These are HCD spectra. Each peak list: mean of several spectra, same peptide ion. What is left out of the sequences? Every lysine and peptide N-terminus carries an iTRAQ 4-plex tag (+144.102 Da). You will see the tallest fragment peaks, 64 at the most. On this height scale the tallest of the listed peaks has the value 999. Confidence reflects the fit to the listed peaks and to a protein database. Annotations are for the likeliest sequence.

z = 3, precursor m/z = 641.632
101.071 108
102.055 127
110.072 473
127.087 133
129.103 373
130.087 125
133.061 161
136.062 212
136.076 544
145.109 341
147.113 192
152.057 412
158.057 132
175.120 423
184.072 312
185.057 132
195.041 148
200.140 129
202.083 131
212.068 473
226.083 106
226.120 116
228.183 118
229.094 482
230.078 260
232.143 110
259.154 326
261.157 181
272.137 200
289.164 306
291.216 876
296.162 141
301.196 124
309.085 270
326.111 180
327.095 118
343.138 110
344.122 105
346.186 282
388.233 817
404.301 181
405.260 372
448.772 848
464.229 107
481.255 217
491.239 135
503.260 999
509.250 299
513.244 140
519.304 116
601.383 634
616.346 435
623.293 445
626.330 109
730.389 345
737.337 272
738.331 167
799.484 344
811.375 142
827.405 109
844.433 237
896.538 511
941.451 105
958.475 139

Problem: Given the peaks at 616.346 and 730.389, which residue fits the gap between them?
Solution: A difference of 114.043 is observed; it matches asparagine (N), residue mass 114.043.

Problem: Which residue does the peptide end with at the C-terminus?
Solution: The residue is arginine (R).

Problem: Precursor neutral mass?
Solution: 1921.874 Da. Working: subtract the proton mass 1.00728 from the m/z, then multiply by 3.

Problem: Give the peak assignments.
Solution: 175.120 = y1+, 289.164 = y2+, 388.233 = y3+, 503.260 = y4+, 616.346 = y5+, 730.389 = y6+, 844.433 = y7+, 958.475 = y8+, 259.154 = b1+, 346.186 = b2+, 509.250 = b3+, 623.293 = b4+, 737.337 = b5+, 272.137 = y2-NH3+, 827.405 = y7-NH3+, 941.451 = y8-NH3+, 491.239 = b3-H2O+, 481.255 = a3+, 343.138 = NNN internal, 136.076 = imm Y, 145.109 = cleaved tag, 738.331 = b5+ isotope

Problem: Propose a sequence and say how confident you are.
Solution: NSYNNNNNNNIDVNR (prob. 0.99)

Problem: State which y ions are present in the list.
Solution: y1, y2, y3, y4, y5, y6, y7 and y8.

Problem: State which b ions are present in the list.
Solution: b1, b2, b3, b4 and b5.

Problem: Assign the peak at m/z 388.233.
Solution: Identity of m/z 388.233: y3+ - the last 3 residues (VNR), charge 1+.